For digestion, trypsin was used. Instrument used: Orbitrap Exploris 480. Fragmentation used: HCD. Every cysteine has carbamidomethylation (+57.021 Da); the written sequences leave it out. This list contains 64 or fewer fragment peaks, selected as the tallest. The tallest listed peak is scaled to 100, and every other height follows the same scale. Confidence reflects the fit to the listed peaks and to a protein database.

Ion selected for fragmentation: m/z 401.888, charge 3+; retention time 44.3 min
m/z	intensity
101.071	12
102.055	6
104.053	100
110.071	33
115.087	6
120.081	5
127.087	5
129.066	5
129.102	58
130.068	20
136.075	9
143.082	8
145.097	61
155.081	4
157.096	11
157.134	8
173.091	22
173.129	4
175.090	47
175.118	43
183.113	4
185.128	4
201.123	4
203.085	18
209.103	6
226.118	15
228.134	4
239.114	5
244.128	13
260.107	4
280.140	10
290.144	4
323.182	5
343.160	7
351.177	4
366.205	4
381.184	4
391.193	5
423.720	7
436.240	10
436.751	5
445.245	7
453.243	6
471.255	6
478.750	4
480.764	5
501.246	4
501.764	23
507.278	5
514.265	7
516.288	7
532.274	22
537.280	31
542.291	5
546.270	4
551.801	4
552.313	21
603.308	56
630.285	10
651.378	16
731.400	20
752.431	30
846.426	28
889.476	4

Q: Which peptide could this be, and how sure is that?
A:
* TAAAHTVYTLR (very strong)

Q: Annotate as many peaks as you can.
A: 110.071 = imm(H); 136.075 = imm(Y); 145.097 = a2; 155.081 = b2-H2O; 173.091 = b2; 175.118 = y1; 226.118 = b3-H2O; 244.128 = b3; 280.140 = int AAH; 351.177 = int AAAH; 381.184 = int AAHT; 436.240 = y7-H2O^2+; 445.245 = y7^2+; 480.764 = y8^2+; 501.246 = int HTVY; 507.278 = y9-H2O^2+; 516.288 = y9^2+; 551.801 = y10^2+; 552.313 = y4; 651.378 = y5; 752.431 = y6; 889.476 = y7
Looks chimeric with: MAGVDKAEIDR (3+), giving 203.085 = b2; 260.107 = b3; 290.144 = y2; 532.274 = y4; 603.308 = y5; 731.400 = y6; 846.426 = y7